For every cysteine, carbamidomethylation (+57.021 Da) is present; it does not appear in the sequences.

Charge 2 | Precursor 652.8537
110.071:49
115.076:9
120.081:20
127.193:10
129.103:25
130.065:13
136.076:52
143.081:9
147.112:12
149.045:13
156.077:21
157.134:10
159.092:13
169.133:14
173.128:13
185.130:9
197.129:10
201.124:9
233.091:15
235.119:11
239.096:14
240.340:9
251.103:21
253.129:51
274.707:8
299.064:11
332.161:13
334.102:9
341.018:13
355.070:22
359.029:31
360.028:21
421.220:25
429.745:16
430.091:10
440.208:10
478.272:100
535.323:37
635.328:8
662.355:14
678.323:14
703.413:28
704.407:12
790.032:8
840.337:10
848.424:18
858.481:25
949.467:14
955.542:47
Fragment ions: 156.077 y1 +H, 253.129 y2 +P, 421.220 y4 +PA, 662.355 y6 +LQ, 858.481 y8 +PV, 429.745 y8 2+, 955.542 y9 +P, 478.272 y9 2+, 251.103 b2 +YS, 235.119 y2-H2O, 233.091 b2-H2O, 332.161 b3-H2O, 169.133 internal VP-CO, 197.129 internal VP, 535.323 internal PPVLQ, 110.071 imm(H), 136.076 imm(Y)
Ranked matches:
1. YSVPPVLQPAPH - 0.99
Modified residues: none
Elemental formula: C62H93N15O16
Calculated mass: 1303.6925 Da
Precursor mass error: +0.3 ppm
Bonds covered: 7 of 11
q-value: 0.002
Measured neutral mass: 1303.693 Da

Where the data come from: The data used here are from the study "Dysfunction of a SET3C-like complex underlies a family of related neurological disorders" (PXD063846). The biological material was derived from Mus musculus. Experimental condition: strain: Flp-In T-REx 293; material: cells; genotype: TBLR1 knockout; treatment: bait: wild-type TBLR1-mCherry. The protein sample was treated with trypsin for digestion. Ions fragmented via HCD.